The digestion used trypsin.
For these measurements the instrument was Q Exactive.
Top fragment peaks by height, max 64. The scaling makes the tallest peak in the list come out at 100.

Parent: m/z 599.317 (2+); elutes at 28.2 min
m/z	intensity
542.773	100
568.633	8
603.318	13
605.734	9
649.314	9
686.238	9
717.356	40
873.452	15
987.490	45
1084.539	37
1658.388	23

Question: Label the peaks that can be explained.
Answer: y5 603.318, y6 +N 717.356, y8 +GV 873.452, y9 +N 987.490, y10 +P 1084.539, y10(2+) 542.773

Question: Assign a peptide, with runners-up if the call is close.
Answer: IPNGVNGLEER, 99%

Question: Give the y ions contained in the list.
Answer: y5, y6, y8, y9 and y10.

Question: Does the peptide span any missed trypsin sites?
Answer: No, none.